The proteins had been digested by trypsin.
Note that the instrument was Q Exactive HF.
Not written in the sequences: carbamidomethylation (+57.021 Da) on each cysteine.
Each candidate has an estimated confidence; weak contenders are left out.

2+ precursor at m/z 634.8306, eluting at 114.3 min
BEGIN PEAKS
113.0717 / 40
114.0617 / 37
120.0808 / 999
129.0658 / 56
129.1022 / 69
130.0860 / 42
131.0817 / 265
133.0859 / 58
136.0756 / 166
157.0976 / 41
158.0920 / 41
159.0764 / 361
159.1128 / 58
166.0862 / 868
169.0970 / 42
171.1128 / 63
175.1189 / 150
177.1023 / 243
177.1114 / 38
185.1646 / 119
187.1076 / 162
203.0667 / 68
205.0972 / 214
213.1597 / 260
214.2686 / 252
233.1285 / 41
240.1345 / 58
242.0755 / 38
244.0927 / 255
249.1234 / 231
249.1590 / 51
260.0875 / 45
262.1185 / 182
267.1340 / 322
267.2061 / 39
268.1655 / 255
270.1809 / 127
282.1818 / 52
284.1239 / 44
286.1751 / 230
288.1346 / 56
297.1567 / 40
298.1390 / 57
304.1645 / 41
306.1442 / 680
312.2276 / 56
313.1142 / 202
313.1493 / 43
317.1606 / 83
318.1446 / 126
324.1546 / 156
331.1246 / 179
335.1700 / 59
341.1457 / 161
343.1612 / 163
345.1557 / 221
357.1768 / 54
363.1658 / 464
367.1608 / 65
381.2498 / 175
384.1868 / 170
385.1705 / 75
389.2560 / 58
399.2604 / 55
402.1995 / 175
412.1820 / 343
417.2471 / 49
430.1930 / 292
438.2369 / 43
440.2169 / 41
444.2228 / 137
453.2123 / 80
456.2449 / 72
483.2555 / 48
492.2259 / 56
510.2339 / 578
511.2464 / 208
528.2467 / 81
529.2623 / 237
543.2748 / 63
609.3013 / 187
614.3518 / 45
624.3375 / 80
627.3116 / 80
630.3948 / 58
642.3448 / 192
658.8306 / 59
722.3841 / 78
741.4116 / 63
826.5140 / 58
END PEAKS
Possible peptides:
- AGDSVVLVGFGTF - 0.99
Modifications: none | Molecular formula: C59H89N13O18 | Mass error: +1.4 ppm | Explained intensity: 75% | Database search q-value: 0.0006 | Precursor neutral mass: 1267.647 Da | Residues the ladder does not order: A1-G2, G9-F10
Labelled peaks: 166.0862: y1; 267.1340: y2; 324.1546: y3; 528.2467: y5; 627.3116: y6; 129.0658: b2; 244.0927: b3; 331.1246: b4; 430.1930: b5; 529.2623: b6; 642.3448: b7; 741.4116: b8; 249.1234: y2-H2O; 306.1442: y3-H2O; 453.2123: y4-H2O; 510.2339: y5-H2O; 609.3013: y6-H2O; 722.3841: y7-H2O; 313.1142: b4-H2O; 412.1820: b5-H2O; 511.2464: b6-H2O; 624.3375: b7-H2O; 402.1995: a5; 614.3518: a7; 129.1022: int VG-CO; 131.0817: int GT-CO; 157.0976: int VG; 159.0764: int GT; 159.1128: int SV-CO; 169.0970: int SV-H2O; 177.1023: int GF-CO; 185.1646: int VL-CO; 187.1076: int SV; 203.0667: int DS; 205.0972: int GF; 213.1597: int VL; 242.0755: int GDS-H2O; 260.0875: int GDS; 262.1185: int GFG; 268.1655: int SVV-H2O; 270.1809: int LVG; 286.1751: int SVV; 304.1645: int VGF; 312.2276: int VVL; 363.1658: int GFGT; 399.2604: int SVVL; 417.2471: int LVGF; 120.0808: imm F